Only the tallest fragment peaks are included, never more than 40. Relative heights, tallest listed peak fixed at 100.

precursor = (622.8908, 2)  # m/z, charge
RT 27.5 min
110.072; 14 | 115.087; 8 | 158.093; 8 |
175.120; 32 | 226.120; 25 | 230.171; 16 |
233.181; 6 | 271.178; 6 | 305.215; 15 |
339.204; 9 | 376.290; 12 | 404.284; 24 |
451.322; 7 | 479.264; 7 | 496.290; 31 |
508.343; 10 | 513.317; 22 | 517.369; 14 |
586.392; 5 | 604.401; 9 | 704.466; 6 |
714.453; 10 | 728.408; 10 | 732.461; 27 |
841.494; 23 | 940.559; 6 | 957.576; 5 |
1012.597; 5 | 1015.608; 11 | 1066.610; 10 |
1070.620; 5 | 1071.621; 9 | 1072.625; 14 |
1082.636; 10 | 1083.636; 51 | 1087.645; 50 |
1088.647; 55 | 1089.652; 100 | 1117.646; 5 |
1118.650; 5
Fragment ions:
| m/z | ion |
|---|---|
| 175.120 | y1 |
| 513.317 | y4 |
| 728.408 | y6 |
| 841.494 | y7 |
| 404.284 | b1 |
| 517.369 | b2 |
| 604.401 | b3 |
| 732.461 | b4 |
| 957.576 | b6 |
| 158.093 | y1-NH3 |
| 271.178 | y2-NH3 |
| 496.290 | y4-NH3 |
| 586.392 | b3-H2O |
| 714.453 | b4-H2O |
| 376.290 | a1 |
| 704.466 | a4 |
| 339.204 | PQL internal |
| 305.215 | tag ion |
Possible identities: {"[TMTpro]-VLSQPQLR": 0.99}
Molecular formula: C49[13C]7H98N14[15N]2O15; Intensity explained: 39%; Bonds covered: 6 of 7; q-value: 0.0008; Protein match: Vacuolar protein sorting-associated protein 52 homolog (Vps52, Q8C754); Location: 691-698; Taxon: Mus musculus; Order not fixed by the main ion series: P5-Q6

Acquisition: Taxonomy: Mus musculus. The sample: run type: fraction series; material: white adipose tissue; fraction: basic pH reverse phase fraction 34. The proteins were cleaved with trypsin. MS instrument: Q Exactive HF | fragmentation: HCD.